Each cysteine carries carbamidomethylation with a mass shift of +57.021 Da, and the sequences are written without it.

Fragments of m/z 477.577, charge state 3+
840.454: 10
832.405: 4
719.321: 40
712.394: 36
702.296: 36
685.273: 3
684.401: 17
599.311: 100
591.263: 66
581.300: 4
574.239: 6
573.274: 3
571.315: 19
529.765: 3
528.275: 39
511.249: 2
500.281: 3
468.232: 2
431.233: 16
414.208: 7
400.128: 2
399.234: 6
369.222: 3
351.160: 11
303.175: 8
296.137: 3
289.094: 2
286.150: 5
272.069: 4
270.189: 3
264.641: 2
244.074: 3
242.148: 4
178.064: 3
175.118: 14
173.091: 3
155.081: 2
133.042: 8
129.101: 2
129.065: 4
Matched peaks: y1 = 175.118, y2 = 303.175, y3 = 431.233, y4 = 591.263, y4++ = 296.137, y5 = 719.321, y6 = 832.405, b2 = 270.189, b3 = 399.234, b4 = 528.275, b4++ = 264.641, b5 = 599.311, b6 = 712.394, b7 = 840.454, y2-NH3 = 286.150, y3-NH3 = 414.208, y4-NH3 = 574.239, y5-NH3 = 702.296, b4-NH3 = 511.249, b5-H2O = 581.300, a4 = 500.281, a5 = 571.315, a6 = 684.401, int. LQ = 242.148, int. QC = 289.094, imm(C(cam)) = 133.042
Best match: RLEEALQCQQR
Match probability: 99%
Mods: only the fixed ones
Backbone bonds with an ion: 9 of 10
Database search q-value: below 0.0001
Protein match: Zinc finger protein ztf-7 (ztf-7, Q20448)
Location: 286-296
Residues the ladder does not order: R1-L2

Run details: In terms of species, the sample is from Caenorhabditis elegans. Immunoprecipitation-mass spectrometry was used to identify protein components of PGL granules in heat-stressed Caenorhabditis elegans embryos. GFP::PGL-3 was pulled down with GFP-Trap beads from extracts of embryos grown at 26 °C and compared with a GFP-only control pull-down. Recorded for this sample: material: embryos; treatment: heat stress (26 °C); extract: GFP-Trap immunoprecipitation. Cleaved with trypsin. Instrument: Orbitrap Exploris 480; fragmentation: HCD.